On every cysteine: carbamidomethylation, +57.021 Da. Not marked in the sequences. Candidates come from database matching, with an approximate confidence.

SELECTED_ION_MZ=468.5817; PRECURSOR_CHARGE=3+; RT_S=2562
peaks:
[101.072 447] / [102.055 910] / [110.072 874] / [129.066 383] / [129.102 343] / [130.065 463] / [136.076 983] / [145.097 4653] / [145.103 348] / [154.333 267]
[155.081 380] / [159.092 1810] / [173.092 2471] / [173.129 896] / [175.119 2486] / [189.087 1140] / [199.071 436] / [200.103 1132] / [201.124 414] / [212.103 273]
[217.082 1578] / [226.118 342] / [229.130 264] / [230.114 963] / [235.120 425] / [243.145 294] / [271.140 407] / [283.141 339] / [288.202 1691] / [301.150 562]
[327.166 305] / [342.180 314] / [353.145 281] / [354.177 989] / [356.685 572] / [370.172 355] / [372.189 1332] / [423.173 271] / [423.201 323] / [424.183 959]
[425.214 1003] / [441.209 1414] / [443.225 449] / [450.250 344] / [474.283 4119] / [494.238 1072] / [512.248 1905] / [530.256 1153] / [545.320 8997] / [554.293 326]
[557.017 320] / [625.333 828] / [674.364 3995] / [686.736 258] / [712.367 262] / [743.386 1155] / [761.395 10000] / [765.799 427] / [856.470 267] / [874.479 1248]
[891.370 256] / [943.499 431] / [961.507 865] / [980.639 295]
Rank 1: TAGAAASLSEAWLR (confident, 99%)
Modifications: none; Mass error: +2.0 ppm; Explained intensity: 83%; Source protein: DNA repair-scaffolding protein (SPIDR, Q14159); Position in protein: 38-51; Stretches of unproven order: T1-A2
Fragment matches:
101.072 int(AG-CO)
102.055 immonium E
129.066 int(AG)
145.097 a2
155.081 b2-H2O
159.092 immonium W
173.092 b2
173.129 int(SL-CO)
175.119 y1
189.087 int(SE-CO)
199.071 int(SE-H2O)
200.103 int(AGA)
201.124 int(SL)
212.103 b3-H2O
217.082 int(SE)
229.130 y3-NH3^2+
230.114 b3
271.140 int(AGAA)
283.141 b4-H2O
288.202 y2
301.150 b4
354.177 b5-H2O
372.189 b5
425.214 b6-H2O
443.225 b6
474.283 y3
512.248 b7-H2O
530.256 b7
545.320 y4
625.333 b8-H2O
674.364 y5
712.367 b9-H2O
743.386 y6-H2O
761.395 y6
856.470 y7-H2O
874.479 y7
943.499 y8-H2O
961.507 y8

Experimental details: The sample is from Homo sapiens. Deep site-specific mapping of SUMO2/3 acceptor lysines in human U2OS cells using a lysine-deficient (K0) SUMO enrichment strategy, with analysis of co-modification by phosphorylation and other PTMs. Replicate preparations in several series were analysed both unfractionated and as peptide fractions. Recorded for this sample: strain: U2OS; material: cells; method: Q Exactive HF; fraction: F5. Proteolysis was carried out with trypsin. The experiment used HCD for fragmentation.